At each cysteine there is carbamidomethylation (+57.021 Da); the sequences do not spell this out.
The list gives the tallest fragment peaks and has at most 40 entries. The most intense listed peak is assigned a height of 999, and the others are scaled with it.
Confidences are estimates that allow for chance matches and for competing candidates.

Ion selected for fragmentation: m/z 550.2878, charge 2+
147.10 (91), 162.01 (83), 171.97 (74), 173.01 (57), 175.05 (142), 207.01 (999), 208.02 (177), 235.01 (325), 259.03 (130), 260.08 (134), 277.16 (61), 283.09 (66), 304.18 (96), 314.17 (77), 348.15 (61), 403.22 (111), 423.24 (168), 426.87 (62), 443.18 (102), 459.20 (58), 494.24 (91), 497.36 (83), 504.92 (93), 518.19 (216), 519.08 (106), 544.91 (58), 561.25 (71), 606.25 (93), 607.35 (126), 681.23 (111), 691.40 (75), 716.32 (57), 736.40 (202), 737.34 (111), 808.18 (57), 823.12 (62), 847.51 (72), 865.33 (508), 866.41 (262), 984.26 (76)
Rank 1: SFEELAYLK
Estimated confidence: very strong
Mods: none
Formula: C52H78N10O16
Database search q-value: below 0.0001
Species: Filifactor alocis
Ion assignments:
147.10 (91) = y1, 162.01 (83) = ?, 171.97 (74) = ?, 173.01 (57) = ?, 175.05 (142) = ?, 207.01 (999) = a2, 208.02 (177) = ?, 235.01 (325) = b2, 259.03 (130) = ?, 260.08 (134) = y2, 277.16 (61) = ?, 283.09 (66) = ?, 304.18 (96) = y5++, 314.17 (77) = ?, 348.15 (61) = ?, 403.22 (111) = ?, 423.24 (168) = y3, 426.87 (62) = ?, 443.18 (102) = ?, 459.20 (58) = ?, 494.24 (91) = y4, 497.36 (83) = ?, 504.92 (93) = ?, 518.19 (216) = ?, 519.08 (106) = ?, 544.91 (58) = ?, 561.25 (71) = ?, 606.25 (93) = b5, 607.35 (126) = y5, 681.23 (111) = ?, 691.40 (75) = ?, 716.32 (57) = ?, 736.40 (202) = y6, 737.34 (111) = y6 13C, 808.18 (57) = ?, 823.12 (62) = ?, 847.51 (72) = y7-H2O, 865.33 (508) = y7, 866.41 (262) = y7 13C, 984.26 (76) = ?

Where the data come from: The sample material stems from Filifactor alocis. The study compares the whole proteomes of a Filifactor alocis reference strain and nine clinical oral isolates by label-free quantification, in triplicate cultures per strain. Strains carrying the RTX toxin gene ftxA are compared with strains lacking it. The sample: material: cells; medium: fastidious anaerobe agar; time: 3 days; extract: tryptic digest (PreOmics iST). Enzymatic digestion was performed using trypsin. Acquisition: HCD on Orbitrap Fusion. MS2 resolution: low (0.5 m/z tolerance).